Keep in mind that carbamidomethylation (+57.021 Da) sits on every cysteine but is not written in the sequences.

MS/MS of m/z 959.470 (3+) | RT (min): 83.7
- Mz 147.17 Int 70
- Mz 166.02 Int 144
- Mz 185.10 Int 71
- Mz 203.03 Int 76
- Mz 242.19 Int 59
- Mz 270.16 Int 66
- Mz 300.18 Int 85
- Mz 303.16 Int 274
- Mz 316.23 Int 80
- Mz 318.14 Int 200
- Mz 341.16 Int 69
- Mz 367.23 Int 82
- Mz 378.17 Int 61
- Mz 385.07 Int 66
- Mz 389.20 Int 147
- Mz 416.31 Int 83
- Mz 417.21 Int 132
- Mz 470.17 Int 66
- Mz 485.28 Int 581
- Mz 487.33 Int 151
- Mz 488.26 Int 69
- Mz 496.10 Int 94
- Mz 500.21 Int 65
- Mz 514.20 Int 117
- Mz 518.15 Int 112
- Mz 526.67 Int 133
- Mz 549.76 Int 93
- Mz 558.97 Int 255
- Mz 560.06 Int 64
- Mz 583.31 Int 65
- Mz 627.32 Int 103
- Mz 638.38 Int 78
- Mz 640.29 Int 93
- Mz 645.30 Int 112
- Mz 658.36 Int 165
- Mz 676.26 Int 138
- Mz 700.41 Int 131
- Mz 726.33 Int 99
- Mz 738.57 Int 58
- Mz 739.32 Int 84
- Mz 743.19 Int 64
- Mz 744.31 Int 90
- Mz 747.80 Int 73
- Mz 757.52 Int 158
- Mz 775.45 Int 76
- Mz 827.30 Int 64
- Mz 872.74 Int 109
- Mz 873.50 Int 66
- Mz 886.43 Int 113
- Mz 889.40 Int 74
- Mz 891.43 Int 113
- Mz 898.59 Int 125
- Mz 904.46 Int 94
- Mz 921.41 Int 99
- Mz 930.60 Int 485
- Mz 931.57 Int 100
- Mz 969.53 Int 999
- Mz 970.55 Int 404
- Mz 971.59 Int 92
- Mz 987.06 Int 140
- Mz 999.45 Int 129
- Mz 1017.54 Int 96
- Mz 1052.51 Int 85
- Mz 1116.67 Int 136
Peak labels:
ion	m/z
y1	147.17
y3	303.16
y4	416.31
y5	487.33
y7	700.41
y10	969.53
y10++	485.28
y11	1116.67
y11++	558.97
y14++	738.57
y18++	930.60
y19++	987.06
b2	203.03
b3	318.14
b4	417.21
b5	518.15
b7	676.26
b8	775.45
b9	904.46
b10	1017.54
y18-H2O++	921.41
b2-H2O	185.10
b3-H2O	300.18
b5-H2O	500.21
b7-H2O	658.36
b9-H2O	886.43
b10-H2O	999.45
a4	389.20
y10 iso1	970.55
Call: TTDVTGTVELPEGTEMVM[+15.9949]PGDNVALGVK, probable
Elemental formula: C121H202N30O46S2; Theoretical neutral mass: 2875.3831 Da; Bonds covered: 16 of 27; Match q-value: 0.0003; Precursor neutral mass: 2875.388 Da

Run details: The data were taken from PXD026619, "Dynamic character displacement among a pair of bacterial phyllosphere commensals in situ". Species in the dataset: Rhizobium sp. Leaf68 and Sphingomonas sp. Leaf257. Enzyme: trypsin. Run on Orbitrap Fusion, fragmented with HCD. Low-resolution MS/MS; allow 0.5 m/z on fragment masses.